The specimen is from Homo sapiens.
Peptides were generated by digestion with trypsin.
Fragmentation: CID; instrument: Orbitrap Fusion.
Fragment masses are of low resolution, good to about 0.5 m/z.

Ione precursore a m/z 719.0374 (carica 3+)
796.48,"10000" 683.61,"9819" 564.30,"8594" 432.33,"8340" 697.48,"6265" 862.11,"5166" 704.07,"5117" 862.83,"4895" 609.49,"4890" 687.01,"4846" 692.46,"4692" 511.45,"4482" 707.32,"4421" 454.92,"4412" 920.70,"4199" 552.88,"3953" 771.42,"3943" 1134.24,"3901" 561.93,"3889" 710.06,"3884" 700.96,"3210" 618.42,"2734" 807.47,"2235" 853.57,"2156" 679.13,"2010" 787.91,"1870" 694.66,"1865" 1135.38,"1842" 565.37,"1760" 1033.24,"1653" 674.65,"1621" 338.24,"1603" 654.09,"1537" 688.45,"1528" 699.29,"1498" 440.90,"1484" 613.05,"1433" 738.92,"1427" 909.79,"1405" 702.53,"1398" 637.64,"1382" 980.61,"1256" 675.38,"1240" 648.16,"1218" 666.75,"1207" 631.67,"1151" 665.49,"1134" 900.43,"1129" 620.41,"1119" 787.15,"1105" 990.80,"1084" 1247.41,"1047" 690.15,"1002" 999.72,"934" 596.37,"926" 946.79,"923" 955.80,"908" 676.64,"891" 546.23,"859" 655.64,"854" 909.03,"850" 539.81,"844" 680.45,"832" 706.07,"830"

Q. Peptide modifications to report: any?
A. Yes. To be listed: a TMT 6/10/11-plex tag on the N-terminus.

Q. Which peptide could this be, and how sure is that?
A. (tmt)-SDPNQHLTIIQDPEYR
ID confidence: high, 99%

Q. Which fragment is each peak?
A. 338.24 [y(2)]; 432.33 [b(2)]; 454.92 [b(6)^2]; 511.45 [b(7)^2]; 546.23 [y(4)-H2O]; 561.93 [b(8)^2]; 564.30 [y(4)]; 565.37 [y(4)+i]; 609.49 [b(9)-H2O^2]; 618.42 [b(9)^2]; 738.92 [b(11)^2]; 771.42 [b(5)]; 796.48 [b(12)^2]; 807.47 [y(6)]; 862.83 [y(14)^2]; 909.79 [b(14)^2]

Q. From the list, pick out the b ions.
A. b2, b5, b6, b7, b8, b9, b11, b12 and b14.

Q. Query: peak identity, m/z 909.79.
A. m/z 909.79 represents b(14)^2, namely the first 14 residues (SDPNQHLTIIQDPE), charge 2+.

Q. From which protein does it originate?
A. Glycogen debranching enzyme (AGL, P35573), residues 327 to 342.